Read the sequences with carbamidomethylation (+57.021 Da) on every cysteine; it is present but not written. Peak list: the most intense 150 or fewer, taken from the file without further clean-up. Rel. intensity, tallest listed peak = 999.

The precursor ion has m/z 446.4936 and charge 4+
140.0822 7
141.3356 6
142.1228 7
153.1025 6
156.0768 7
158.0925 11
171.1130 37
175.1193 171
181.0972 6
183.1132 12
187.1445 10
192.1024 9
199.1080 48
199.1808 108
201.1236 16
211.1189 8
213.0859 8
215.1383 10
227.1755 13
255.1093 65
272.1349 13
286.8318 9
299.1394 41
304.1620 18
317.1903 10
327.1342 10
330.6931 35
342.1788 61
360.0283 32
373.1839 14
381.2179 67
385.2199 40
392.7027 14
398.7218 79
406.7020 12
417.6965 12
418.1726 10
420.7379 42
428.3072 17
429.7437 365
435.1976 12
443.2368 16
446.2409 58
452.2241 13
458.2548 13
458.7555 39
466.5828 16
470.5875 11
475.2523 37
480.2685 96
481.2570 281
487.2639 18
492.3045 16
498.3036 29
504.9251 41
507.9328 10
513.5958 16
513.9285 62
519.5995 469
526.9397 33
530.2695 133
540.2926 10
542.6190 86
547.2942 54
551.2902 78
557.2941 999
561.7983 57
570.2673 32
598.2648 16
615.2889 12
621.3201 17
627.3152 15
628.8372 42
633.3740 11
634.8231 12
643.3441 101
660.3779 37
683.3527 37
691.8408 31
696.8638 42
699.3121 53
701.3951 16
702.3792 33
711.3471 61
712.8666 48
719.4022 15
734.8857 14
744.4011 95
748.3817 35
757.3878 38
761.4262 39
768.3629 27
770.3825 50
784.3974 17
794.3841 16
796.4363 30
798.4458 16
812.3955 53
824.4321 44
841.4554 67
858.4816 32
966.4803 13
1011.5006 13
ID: ILDRYYTPTISRER - near certain
Modifications: none
Intensity explained: 69%
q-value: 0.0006
Taxon: Mus musculus
Neutral mass: 1781.945 Da
Order not fixed by the main ion series: S11-R12
Annotated peaks:
y1 175.12
y2 304.16
y4 547.29
y5 660.38
y5 2+ 330.69
y6 761.43
y6 2+ 381.22
y7 858.48
y7 2+ 429.74
y7 3+ 286.83
y8 2+ 480.27
y9 2+ 561.80
y11 3+ 481.26
y12 3+ 519.60
y13 3+ 557.29
b2 227.18
b4 498.30
b6 824.43
y1-NH3 158.09
y3-NH3 443.24
y4-NH3 530.27
y6-NH3 744.40
y7-NH3 841.46
y7-H2O 2+ 420.74
y10-NH3 2+ 634.82
y11-NH3 2+ 712.87
y12-NH3 2+ 770.38
a2 199.18
a6 796.44
int. TP-CO 171.11
int. TP-H2O 181.10
int. IS-H2O 183.11
int. TI-CO 187.14
int. TP 199.11
int. IS 201.12
int. TI 215.14
int. DR 272.13
int. YY-CO 299.14
int. YY 327.13
int. SRE 373.18
int. LDR 385.22
int. DRY 435.20
int. DRYY 598.26

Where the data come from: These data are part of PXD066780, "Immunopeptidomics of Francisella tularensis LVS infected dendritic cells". No protease was added before measurement. The experiment used Q Exactive as its mass spectrometer.